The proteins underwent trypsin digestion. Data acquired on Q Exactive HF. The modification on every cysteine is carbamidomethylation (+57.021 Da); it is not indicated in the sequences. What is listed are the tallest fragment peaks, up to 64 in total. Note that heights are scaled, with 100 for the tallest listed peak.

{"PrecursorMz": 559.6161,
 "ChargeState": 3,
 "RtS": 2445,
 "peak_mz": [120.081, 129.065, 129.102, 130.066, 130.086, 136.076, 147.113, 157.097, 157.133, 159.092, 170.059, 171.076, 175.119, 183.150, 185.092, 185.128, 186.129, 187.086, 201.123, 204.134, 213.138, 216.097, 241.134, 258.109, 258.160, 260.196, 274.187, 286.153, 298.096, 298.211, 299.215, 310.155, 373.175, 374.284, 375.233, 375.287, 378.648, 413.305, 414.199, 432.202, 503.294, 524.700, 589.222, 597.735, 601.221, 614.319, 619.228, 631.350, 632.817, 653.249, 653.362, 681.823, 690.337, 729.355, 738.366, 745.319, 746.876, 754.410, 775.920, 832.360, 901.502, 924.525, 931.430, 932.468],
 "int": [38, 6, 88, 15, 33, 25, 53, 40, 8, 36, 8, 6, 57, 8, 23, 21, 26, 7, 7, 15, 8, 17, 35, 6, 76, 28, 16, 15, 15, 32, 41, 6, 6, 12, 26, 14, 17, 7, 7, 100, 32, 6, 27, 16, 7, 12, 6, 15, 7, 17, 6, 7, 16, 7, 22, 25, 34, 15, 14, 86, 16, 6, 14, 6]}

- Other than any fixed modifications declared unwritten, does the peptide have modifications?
  No reportable modification.

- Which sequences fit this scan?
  {"SPLDRDFTNQQTVR": "firm"}

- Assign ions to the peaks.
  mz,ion
120.081,imm F
157.097,a2
175.119,y1
185.092,b2
274.187,y2
375.233,y3
503.294,y4
614.319,y5-NH3
631.350,y5
632.817,y10++
681.823,y11-NH3++
690.337,y11++
738.366,y12-NH3++
746.876,y12++

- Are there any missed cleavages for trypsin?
  Uncut after R5; total 1.

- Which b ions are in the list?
  b2.

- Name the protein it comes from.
  Cadherin domain-containing protein (DPMN_035204, A0A9D4MA46), residues 97 to 110.

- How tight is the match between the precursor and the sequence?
  The theoretical m/z is 559.6165, which gives an error of -0.8 ppm.